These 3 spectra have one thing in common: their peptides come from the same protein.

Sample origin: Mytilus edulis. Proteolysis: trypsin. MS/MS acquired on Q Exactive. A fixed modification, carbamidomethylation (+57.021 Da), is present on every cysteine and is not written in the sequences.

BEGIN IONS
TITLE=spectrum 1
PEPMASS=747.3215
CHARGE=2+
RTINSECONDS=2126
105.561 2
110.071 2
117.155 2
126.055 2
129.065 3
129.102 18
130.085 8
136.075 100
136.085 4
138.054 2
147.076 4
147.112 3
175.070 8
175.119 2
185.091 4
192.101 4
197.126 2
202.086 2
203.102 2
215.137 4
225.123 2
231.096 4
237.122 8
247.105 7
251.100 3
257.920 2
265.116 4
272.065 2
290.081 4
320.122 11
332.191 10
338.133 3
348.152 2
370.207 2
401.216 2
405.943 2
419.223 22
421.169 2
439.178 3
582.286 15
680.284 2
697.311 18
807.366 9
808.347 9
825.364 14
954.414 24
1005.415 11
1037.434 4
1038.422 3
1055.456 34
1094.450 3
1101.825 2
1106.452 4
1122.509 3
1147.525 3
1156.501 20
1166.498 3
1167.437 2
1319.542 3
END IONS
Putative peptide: SSYTTEQDYSGQK
Confidence: high, 99%
Lower-ranked matches: none
What each peak is:
| m/z | ion |
|---|---|
| 129.102 | y1-H2O |
| 130.085 | y1-NH3 |
| 136.075 | imm(Y) |
| 147.076 | a2 |
| 147.112 | y1 |
| 175.070 | b2 |
| 185.091 | internal TT-H2O |
| 203.102 | internal TT |
| 231.096 | internal TE |
| 237.122 | internal YT-CO |
| 247.105 | internal YT-H2O |
| 251.100 | internal SY |
| 265.116 | internal YT |
| 320.122 | b3-H2O |
| 332.191 | y3 |
| 338.133 | b3 |
| 401.216 | y4-H2O |
| 419.223 | y4 |
| 421.169 | b4-H2O |
| 439.178 | b4 |
| 582.286 | y5 |
| 680.284 | y6-NH3 |
| 697.311 | y6 |
| 807.366 | y7-H2O |
| 808.347 | y7-NH3 |
| 825.364 | y7 |
| 954.414 | y8 |
| 1038.422 | y9-NH3 |
| 1055.456 | y9 |
| 1156.501 | y10 |

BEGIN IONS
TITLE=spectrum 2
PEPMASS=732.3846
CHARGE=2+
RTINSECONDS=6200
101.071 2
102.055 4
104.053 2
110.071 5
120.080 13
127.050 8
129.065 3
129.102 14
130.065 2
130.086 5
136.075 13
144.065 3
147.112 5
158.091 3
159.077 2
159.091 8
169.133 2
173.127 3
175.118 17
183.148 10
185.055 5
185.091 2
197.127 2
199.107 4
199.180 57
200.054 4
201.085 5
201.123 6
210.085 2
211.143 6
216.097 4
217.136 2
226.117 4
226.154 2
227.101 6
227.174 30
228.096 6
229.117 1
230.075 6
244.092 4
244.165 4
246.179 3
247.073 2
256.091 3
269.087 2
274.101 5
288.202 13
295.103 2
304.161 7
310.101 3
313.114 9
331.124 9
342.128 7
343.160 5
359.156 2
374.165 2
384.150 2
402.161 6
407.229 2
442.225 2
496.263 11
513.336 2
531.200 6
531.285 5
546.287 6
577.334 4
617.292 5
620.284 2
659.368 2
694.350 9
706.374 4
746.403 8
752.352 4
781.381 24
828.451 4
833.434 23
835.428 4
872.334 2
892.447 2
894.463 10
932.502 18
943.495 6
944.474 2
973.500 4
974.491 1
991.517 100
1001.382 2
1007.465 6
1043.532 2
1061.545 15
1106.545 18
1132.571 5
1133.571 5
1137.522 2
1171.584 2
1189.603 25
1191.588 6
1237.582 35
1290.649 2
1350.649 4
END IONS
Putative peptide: IIMDPLSYNEIR
Confidence: high, 99%
Lower-ranked matches: none
What each peak is:
| m/z | ion |
|---|---|
| 102.055 | imm(E) |
| 104.053 | imm(M) |
| 136.075 | imm(Y) |
| 158.091 | y1-NH3 |
| 173.127 | internal LS-CO |
| 175.118 | y1 |
| 183.148 | internal PL-CO |
| 199.180 | a2 |
| 201.123 | internal LS |
| 211.143 | internal PL |
| 216.097 | internal NE-CO |
| 227.174 | b2 |
| 244.092 | internal NE |
| 247.073 | internal MD |
| 288.202 | y2 |
| 496.263 | y8 2+ |
| 531.285 | y4 |
| 694.350 | y5 |
| 781.381 | y6 |
| 894.463 | y7 |
| 973.500 | y8-H2O |
| 974.491 | y8-NH3 |
| 991.517 | y8 |
| 1106.545 | y9 |
| 1237.582 | y10 |

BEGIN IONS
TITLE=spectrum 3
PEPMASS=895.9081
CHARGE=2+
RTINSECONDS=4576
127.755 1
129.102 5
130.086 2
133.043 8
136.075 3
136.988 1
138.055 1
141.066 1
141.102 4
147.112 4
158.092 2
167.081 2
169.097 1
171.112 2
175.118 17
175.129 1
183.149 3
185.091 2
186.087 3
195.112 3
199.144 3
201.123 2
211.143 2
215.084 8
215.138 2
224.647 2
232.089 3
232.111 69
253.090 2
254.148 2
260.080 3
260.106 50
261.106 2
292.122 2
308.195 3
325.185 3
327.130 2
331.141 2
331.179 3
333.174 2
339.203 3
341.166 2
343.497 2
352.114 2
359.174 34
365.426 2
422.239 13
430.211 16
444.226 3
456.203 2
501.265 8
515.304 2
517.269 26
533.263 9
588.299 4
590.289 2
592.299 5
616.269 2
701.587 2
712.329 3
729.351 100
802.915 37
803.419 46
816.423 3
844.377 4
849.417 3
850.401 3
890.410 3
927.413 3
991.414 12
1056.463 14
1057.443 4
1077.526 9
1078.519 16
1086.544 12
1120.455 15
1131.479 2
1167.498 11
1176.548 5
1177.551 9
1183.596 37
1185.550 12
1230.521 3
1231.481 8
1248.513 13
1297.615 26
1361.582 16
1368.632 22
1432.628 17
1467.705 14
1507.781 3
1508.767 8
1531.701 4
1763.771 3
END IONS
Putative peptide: CVVALQEM[Oxidation]DPDNLDR
Confidence: high, 99%
Lower-ranked matches: none
What each peak is:
| m/z | ion |
|---|---|
| 133.043 | a1 |
| 158.092 | y1-NH3 |
| 171.112 | internal VA |
| 175.118 | y1 |
| 199.144 | internal VV |
| 232.111 | a2 |
| 260.106 | b2 |
| 327.130 | internal PDN |
| 331.179 | a3 |
| 341.166 | b3-H2O |
| 359.174 | b3 |
| 430.211 | b4 |
| 517.269 | y4 |
| 712.329 | y6-NH3 |
| 729.351 | y6 |
| 844.377 | y7 |
| 927.413 | y8-CH4SO |
| 991.414 | y8 |
| 1056.463 | y9-CH4SO |
| 1120.455 | y9 |
| 1231.481 | y10-NH3 |
| 1248.513 | y10 |
| 1368.632 | y12-CH4SO |
| 1432.628 | y12 |
| 1467.705 | y13-CH4SO |
| 1531.701 | y13 |

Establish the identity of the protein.
CTNNA (MEDL_25726, A0A8S3RZT4).

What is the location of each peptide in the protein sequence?
IIMDPLSYNEIR (200-211), CVVALQEMDPDNLDR (437-451), SSYTTEQDYSGQK (568-580).

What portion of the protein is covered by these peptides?
covered=40; length=817 residues; coverage=5%